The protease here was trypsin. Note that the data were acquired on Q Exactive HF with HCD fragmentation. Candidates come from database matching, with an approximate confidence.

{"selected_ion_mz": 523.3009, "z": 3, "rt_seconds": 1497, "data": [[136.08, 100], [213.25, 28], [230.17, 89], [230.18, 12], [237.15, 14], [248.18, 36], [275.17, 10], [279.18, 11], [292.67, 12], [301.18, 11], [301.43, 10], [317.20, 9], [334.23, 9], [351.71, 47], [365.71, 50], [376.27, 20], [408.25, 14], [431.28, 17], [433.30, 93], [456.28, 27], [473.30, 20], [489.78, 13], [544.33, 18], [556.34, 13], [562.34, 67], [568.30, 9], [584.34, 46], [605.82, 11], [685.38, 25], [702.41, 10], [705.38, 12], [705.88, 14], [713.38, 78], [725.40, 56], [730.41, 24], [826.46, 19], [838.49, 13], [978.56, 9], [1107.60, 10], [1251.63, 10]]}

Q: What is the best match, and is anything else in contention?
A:
1) (tmt)-SRQEIYEGK(tmt): 0.99

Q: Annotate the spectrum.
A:
y1: 376.27
y2: 433.30
y3: 562.34
y4: 725.40
y5: 838.49
b1: 317.20
b2: 473.30
b2++: 237.15
b3++: 301.18
b4: 730.41
b4++: 365.71
b7++: 568.30
y3-H2O: 544.33
b2-NH3: 456.28
b3-NH3: 584.34
b3-NH3++: 292.67
b4-NH3: 713.38
b5-NH3: 826.46
a4: 702.41
imm(Y): 136.08
cleaved tag: 230.17

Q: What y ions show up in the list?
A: y1, y2, y3, y4 and y5.

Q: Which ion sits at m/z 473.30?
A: What appears at m/z 473.30 is b2, namely the first 2 residues (SR), charge 1+.

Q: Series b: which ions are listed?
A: b1, b2, b3, b4 and b7.